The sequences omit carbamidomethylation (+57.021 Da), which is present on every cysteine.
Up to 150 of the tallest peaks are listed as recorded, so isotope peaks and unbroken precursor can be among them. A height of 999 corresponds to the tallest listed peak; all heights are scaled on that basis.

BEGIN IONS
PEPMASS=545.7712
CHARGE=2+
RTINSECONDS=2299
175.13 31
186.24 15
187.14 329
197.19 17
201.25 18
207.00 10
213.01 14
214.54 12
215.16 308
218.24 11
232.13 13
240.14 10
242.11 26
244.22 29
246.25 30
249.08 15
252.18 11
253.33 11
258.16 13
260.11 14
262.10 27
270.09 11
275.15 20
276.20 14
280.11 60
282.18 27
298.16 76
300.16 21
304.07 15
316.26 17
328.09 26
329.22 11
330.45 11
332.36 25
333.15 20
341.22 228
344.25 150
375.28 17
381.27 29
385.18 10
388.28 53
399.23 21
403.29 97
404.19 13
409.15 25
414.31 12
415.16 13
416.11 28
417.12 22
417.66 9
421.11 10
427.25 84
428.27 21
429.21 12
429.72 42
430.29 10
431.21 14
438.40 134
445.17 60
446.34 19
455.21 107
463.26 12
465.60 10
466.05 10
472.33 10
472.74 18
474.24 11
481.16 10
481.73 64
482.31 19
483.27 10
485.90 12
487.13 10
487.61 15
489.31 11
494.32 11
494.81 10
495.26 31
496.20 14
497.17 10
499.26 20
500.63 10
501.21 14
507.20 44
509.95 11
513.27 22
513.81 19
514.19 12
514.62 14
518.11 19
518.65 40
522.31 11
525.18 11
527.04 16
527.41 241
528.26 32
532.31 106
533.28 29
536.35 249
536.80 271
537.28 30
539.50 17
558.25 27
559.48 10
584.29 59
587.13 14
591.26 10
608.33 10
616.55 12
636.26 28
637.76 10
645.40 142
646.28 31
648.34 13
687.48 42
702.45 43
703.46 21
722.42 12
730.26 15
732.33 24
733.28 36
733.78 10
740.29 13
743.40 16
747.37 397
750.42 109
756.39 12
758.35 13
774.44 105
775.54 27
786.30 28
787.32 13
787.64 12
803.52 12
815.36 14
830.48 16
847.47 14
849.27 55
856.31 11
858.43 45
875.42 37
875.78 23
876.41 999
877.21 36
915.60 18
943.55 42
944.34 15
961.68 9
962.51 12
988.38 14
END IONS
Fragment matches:
- y2, 244.22
- y3, 341.22
- y4, 455.21
- y5, 584.29
- y6, 747.37
- y7, 876.41
- y8²⁺, 495.26
- b2, 215.16
- b3, 344.25
- b4, 507.20
- b5, 636.26
- b6, 750.42
- y7-H2O, 858.43
- b6-H2O, 732.33
- b6-NH3, 733.28
- a2, 187.14
- parent-H2O²⁺, 536.80
Match: TLEYENPPK
Confidence: firm
Chemical formula: C49H75N11O17 | Precursor mass error: -5.9 ppm | Share of listed intensity explained: 47% | Cleavages seen: 7 of 8 | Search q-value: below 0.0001 | Source protein: UDP-glucose 6-dehydrogenase (AB1Y20_001704, A0AB34K8I3) | Protein positions: 2-10 | Protein's organism: Prymnesium parvum

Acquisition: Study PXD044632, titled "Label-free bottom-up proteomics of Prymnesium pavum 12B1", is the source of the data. Taxon: Prymnesium parvum. The protease used was trypsin. Peptides were fragmented with CID and the spectra were recorded on Orbitrap Fusion. Fragment tolerance: 0.5 m/z.